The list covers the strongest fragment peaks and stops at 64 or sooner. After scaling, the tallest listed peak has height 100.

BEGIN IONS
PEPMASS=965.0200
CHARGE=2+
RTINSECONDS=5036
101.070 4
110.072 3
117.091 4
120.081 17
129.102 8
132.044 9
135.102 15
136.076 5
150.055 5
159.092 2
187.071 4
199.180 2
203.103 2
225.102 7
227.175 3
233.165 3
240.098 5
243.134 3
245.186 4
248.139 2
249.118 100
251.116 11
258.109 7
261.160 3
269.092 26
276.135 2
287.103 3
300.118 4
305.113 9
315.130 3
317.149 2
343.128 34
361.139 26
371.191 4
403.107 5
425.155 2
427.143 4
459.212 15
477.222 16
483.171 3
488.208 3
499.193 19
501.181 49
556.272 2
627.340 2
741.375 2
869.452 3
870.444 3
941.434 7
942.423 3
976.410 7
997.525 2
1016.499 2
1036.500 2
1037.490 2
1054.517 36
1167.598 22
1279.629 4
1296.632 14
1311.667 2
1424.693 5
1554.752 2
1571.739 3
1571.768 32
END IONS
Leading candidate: (+42.01)-AGEQKPSSNLLEQFILL
How sure: 0.99
Other candidates: nothing close
PTMs: acetylation on the N-terminus
Chemical formula: C87H141N21O28
Theoretical neutral mass: 1928.0255 Da
Bond coverage: 9 of 16
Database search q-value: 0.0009
Protein: COP9 signalosome complex subunit 7b (Cops7b, Q8BV13)
Protein positions: 2-18
Measured neutral mass: 1928.025 Da
Labelled peaks: y2+ = 245.186, b3+ = 300.118, b5+ = 556.272, b9+ = 941.434, b10+ = 1054.517, b11+ = 1167.598, b12+ = 1296.632, b13+ = 1424.693, b14+ = 1571.768, y2-H2O+ = 227.175, b10-H2O+ = 1036.500, b10-NH3+ = 1037.490, b14-NH3+ = 1554.752, GEQ internal = 315.130, LEQ internal = 371.191, imm Q = 101.070, imm F = 120.081

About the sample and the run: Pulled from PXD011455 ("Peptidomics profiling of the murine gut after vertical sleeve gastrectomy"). Sample origin: Mus musculus. Conditions of this sample: extract: 80% acetonitrile supernatant, HLB solid phase extraction, reduced and alkylated peptides. Measurement was carried out with no protease digestion. The mass spectrometer was Q Exactive.